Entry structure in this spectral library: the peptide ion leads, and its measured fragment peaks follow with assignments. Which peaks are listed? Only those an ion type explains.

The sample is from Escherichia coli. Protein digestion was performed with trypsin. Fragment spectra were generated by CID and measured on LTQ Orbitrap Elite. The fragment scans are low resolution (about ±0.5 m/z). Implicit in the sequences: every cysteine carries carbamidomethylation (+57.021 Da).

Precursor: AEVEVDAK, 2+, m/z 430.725
128.91 7 y1-H2O+
146.91 8 y1+
200.08 2 y2-H2O+
200.91 50 b2+
216.97 100 y4++
300.01 12 b3+
316.07 4 y3-NH3+
330.66 2 y6++
333.07 3 y3+
415.13 5 y4-NH3+
416.14 2 y4-NH3+ 13C
544.14 8 y5-NH3+
545.08 2 y5-NH3+ 13C
561.16 22 y5+
562.05 3 y5+ 13C
660.21 61 y6+
661.15 7 y6+ 13C
Conf.: firm, 99%

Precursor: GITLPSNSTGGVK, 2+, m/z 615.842
243.95 2 a3+
253.99 33 b3-H2O+
271.90 27 b3+
357.09 8 a4+
367.12 43 b4-H2O+
368.05 7 b4-H2O+ 13C
385.08 24 b4+
480.38 3 y10++
548.31 3 y6+
749.42 3 y8+
828.22 3 y9-H2O+
846.30 100 y9+
957.35 2 a11+
959.36 4 y10+
1060.50 3 y11+
1084.48 3 b12+
Conf.: firm, 99%

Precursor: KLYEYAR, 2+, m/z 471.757
158.02 11 y1-NH3+
174.94 32 y1+
242.02 18 b2+
245.99 14 y2+
387.07 13 b3-H2O+
409.25 21 y3+
517.18 10 b4-NH3+
538.14 37 y4+
539.05 9 y4+ 13C
701.18 100 y5+
702.18 42 y5+ 13C
814.32 65 y6+
815.25 17 y6+ 13C
Conf.: firm, 99%

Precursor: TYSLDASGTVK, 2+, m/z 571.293
236.97 72 a2+
264.95 43 b2+
352.00 9 b3+
404.17 9 y4+
439.22 7 y9++
447.05 16 b4-H2O+
491.22 14 y5+
552.16 6 a5+
633.34 6 b6-H2O+
677.22 38 y7+
678.21 12 y7+ 13C
790.42 17 y8+
877.34 100 y9+
Conf.: firm, 99%